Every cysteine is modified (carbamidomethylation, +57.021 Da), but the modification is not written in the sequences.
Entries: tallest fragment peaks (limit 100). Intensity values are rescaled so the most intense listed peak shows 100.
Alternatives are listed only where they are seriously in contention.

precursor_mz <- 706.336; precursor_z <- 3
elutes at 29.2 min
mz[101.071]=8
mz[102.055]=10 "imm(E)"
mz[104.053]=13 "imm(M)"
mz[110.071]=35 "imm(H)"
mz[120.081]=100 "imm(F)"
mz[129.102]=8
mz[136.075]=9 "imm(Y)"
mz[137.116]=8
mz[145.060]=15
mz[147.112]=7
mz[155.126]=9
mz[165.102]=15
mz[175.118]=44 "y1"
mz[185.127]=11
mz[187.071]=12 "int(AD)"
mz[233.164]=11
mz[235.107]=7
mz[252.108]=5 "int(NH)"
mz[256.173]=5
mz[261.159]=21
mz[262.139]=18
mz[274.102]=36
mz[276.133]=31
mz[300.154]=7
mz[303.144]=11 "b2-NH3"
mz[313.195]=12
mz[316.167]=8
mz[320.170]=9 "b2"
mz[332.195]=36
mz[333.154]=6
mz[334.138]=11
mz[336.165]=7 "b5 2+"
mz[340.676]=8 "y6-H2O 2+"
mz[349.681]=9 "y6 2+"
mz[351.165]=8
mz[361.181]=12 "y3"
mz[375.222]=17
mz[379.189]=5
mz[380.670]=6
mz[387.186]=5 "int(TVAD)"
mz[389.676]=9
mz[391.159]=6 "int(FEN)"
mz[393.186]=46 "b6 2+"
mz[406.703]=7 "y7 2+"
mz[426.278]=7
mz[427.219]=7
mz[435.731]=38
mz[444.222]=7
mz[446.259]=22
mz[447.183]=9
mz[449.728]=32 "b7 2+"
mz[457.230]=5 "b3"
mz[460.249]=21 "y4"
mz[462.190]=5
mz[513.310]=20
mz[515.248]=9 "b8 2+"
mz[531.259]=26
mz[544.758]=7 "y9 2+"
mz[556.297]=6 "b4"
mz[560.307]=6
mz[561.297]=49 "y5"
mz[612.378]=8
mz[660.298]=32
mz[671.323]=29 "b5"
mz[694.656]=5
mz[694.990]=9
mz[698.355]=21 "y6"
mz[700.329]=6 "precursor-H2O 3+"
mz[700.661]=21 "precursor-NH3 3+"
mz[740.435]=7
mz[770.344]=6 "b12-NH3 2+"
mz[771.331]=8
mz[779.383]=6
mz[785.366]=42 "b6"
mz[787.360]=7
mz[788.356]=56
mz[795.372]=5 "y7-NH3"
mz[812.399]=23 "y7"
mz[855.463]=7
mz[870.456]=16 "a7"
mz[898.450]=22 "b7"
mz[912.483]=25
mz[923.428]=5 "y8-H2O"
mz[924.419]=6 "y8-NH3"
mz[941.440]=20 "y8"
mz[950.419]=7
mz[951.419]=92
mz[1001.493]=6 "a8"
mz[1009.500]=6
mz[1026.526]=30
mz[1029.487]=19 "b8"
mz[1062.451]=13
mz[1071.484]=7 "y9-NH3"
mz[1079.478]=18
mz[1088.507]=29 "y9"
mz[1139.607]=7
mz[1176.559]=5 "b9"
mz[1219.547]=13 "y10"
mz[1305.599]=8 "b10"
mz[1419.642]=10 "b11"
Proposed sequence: YRHVDNIMFENHTVADR, probability 99%
Mods: none | Formula: C91H137N29O28S | Calculated mass: 2115.9909 Da | Bonds covered: 14 of 16 | Observed mass: 2115.986 Da

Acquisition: Derived from Homo sapiens. Recorded for this sample: strain: HEK293; material: cells; extract: total proteome; method: SILAC labelling; fraction: 10. Proteolysis was carried out with trypsin. Method used for fragmentation: HCD.